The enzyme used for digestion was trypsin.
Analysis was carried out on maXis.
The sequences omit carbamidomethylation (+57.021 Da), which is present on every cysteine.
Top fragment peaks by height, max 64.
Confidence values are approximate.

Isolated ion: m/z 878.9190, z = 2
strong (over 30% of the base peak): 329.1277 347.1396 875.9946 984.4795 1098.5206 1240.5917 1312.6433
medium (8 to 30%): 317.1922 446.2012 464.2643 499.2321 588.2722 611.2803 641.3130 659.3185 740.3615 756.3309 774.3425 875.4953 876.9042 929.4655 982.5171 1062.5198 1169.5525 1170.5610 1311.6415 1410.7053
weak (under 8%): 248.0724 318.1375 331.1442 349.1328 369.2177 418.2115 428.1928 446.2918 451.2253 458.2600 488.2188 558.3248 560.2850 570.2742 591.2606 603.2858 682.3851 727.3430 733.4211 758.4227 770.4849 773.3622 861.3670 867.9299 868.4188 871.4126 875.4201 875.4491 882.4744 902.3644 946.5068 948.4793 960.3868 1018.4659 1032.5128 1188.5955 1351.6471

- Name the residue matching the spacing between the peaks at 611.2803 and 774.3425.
  Measured gap 163.0622 versus residue mass 163.0633: a match to tyrosine (Y).

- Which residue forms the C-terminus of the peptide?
  It is arginine (R).

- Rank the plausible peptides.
  1. CSVVAAANPIYGTYDR | confident, 99%

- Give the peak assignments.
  {"248.0724": "b2", "329.1277": "b3-H2O", "347.1396": "b3", "418.2115": "a4", "428.1928": "b4-H2O", "446.2012": "b4", "499.2321": "b5-H2O", "560.2850": "a6", "570.2742": "b6-H2O", "588.2722": "b6", "611.2803": "y5", "641.3130": "b7-H2O", "659.3185": "b7", "756.3309": "b8-NH3", "773.3622": "b8", "774.3425": "y6", "984.4795": "y8", "1098.5206": "y9", "1169.5525": "y10", "1170.5610": "y10 isotope", "1240.5917": "y11", "1311.6415": "y12", "1410.7053": "y13"}